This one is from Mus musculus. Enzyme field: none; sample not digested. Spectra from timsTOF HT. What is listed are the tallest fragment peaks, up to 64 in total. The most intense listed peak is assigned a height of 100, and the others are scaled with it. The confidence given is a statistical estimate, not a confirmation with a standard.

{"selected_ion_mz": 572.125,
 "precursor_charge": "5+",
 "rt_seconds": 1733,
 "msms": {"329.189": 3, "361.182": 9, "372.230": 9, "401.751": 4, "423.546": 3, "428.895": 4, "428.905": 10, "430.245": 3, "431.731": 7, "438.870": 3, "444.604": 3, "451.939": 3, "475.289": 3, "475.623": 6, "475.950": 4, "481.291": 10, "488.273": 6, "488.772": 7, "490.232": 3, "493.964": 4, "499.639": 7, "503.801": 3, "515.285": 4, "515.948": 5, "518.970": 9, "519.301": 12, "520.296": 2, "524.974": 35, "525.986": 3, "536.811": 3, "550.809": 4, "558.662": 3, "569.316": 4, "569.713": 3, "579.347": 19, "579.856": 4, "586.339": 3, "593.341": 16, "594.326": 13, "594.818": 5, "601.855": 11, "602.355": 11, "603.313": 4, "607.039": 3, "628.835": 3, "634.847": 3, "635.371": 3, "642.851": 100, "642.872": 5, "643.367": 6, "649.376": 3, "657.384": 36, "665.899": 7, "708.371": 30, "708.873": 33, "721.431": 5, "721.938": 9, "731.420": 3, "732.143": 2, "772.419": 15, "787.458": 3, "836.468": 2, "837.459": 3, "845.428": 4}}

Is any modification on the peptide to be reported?
Modifications to report: none.

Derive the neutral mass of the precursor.
Using (m/z − 1.00728) × 5, the mass is 2855.589 Da.

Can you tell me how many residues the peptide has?
It has 24 residues.

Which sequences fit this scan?
RTATFERIPLKKMPSVREILEERG (confidence 99%)

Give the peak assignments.
329.189: b3
361.182: y3
428.905: y11^3+
430.245: b4
431.731: b7^2+
481.291: b12^3+
488.273: b8^2+
488.772: b8^2+ isotope
490.232: y4
515.285: y13^3+
524.974: b13^3+
550.809: y9^2+
586.339: b15^3+
593.341: b10^2+
594.326: y10^2+
603.313: y5
642.851: y11^2+
657.384: b11^2+
708.371: y12^2+
708.873: y12^2+ isotope
721.431: b12^2+
772.419: y13^2+
836.468: y14^2+
845.428: y7

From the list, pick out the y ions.
y3, y4, y5, y7, y9, y10, y11, y12, y13 and y14.

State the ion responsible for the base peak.
Ion y11^2+ is the peak at m/z 642.851: the last 11 residues (PSVREILEERG), charge 2+.

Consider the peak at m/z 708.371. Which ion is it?
The m/z 708.371 peak is y12^2+, meaning the last 12 residues (MPSVREILEERG), charge 2+.